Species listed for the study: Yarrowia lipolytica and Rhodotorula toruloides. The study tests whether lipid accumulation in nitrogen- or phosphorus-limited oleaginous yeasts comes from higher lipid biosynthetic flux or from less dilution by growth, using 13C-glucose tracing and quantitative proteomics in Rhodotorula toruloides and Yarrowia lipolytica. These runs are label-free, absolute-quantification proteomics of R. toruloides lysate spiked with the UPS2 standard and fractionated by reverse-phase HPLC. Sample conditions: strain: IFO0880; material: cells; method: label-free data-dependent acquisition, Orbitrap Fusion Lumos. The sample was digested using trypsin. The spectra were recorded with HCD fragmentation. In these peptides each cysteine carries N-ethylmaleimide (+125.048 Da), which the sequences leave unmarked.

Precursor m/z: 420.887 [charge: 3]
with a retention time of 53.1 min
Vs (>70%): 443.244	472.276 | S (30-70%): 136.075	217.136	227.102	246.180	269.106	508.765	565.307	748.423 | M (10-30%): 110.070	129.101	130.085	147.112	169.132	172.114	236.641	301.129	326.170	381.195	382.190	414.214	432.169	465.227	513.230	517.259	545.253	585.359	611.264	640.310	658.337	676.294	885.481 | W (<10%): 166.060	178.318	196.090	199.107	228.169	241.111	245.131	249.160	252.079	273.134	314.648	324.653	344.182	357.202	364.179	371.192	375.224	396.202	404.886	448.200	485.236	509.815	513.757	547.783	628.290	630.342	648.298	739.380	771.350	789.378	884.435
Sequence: MLMHYIPEVK
ID confidence: secure, 99%
Modifications: none
Molecular formula: C58H93N13O14S2
Calculated mass: 1259.6406 Da
Intensity explained: 80%
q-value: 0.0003
Observed mass: 1259.639 Da
Assignments:
m/z 472.276: y4
m/z 443.244: y7^2
m/z 246.180: y2
m/z 217.136: a2
m/z 748.423: y6
m/z 565.307: y9^2
m/z 227.102: internal PE
m/z 508.765: y8^2
m/z 136.075: immonium Y
m/z 269.106: internal MH
m/z 147.112: y1
m/z 110.070: immonium H
m/z 545.253: internal LMHY
m/z 129.101: y1-H2O
m/z 585.359: y5
m/z 326.170: internal PEV
m/z 382.190: internal LMH
m/z 676.294: b5
m/z 885.481: y7
m/z 432.169: internal MHY
m/z 130.085: y1-NH3
m/z 513.230: b4
m/z 236.641: y4^2
m/z 301.129: internal HY
m/z 414.214: internal HYI
m/z 648.298: a5
m/z 789.378: b6
m/z 245.131: b2
m/z 241.111: internal MH-CO
m/z 199.107: internal PE-CO
m/z 485.236: a4
m/z 228.169: y2-H2O
m/z 273.134: internal HY-CO
m/z 375.224: y3